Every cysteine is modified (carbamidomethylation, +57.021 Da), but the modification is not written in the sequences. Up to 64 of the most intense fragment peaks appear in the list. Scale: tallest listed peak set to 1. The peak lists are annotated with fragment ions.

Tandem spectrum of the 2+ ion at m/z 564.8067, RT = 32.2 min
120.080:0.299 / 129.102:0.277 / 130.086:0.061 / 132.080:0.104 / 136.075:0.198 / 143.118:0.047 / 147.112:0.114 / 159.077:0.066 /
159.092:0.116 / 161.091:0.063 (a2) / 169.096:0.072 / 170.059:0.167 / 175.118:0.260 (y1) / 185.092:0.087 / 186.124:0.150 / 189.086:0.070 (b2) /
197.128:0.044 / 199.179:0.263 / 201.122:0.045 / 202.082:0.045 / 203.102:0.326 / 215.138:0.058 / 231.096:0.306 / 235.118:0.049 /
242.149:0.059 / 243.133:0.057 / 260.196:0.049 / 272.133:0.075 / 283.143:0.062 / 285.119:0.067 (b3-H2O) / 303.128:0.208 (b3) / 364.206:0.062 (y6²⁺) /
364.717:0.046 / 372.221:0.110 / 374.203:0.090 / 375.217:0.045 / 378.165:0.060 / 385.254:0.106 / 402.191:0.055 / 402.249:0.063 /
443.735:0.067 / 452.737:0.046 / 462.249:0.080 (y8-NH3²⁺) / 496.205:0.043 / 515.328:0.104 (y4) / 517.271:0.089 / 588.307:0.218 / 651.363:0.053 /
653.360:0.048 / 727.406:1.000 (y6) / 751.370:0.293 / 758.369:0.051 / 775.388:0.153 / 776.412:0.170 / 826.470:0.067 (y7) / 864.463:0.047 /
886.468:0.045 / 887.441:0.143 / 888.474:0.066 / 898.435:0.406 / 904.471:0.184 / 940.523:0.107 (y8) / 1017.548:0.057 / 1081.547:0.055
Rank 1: TSNVPDNLLR [98%]
PTMs: none | Formula: C47H81N15O17 | Share of listed intensity explained: 26% | Backbone bonds with an ion: 5 of 9 | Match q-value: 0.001 | Protein match: TPR_REGION domain-containing protein (prx-5, Q18426) | Position in protein: 478-487 | Organism: Caenorhabditis elegans | Neutral mass: 1127.599 Da

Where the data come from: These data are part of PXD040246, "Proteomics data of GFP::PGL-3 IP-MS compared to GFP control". The sample was prepared from Caenorhabditis elegans. Sample details: material: embryos; treatment: heat stress (26 °C); extract: GFP-Trap immunoprecipitation. Digestion protease: trypsin. Spectra were recorded on Orbitrap Exploris 480 using HCD fragmentation.